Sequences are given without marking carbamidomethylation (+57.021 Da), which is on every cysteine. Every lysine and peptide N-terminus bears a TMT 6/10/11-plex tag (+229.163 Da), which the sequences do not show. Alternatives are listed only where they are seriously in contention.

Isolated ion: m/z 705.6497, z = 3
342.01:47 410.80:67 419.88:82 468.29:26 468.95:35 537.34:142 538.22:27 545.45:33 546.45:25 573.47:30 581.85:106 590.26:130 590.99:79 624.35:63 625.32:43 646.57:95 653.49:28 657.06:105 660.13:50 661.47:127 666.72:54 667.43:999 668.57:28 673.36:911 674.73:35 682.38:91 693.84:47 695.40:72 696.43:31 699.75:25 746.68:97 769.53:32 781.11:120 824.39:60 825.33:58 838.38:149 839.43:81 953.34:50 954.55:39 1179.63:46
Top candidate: VSEHSS(+79.97)PEEEASPHQR
How sure: probable
Elemental formula: C81[13C]4H133N25[15N]O35P
Monoisotopic mass: 2113.9269 Da
Mass error: +0.2 ppm
Bonds covered: 9 of 15
Organism: Mus musculus
Observed mass: 2113.927 Da
Identified fragments:
537.34  y4
624.35  y5
695.40  y6
824.39  y7
953.34  y8
1179.63  y10
590.26  y10^2+
545.45  b3
682.38  b4
769.53  b5
581.85  b8^2+
646.57  b9^2+
746.68  b11^2+
419.88  b6-H3PO4^2+
781.11  b12-H2O^2+
838.38  b13^2+ or b6-H3PO4
673.36  precursor-H3PO4^3+
538.22  y4 M+1
696.43  y6 M+1

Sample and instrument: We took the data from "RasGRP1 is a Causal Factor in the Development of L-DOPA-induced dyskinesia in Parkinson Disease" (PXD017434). Taxonomy: Mus musculus. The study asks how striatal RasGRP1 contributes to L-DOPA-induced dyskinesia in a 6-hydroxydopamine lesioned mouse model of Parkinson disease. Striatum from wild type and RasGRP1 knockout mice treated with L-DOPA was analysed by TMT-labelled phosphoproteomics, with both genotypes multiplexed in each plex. The digestion used trypsin. Peptides were fragmented with CID and the spectra were recorded on Orbitrap Fusion. MS2 resolution: low (0.5 m/z tolerance).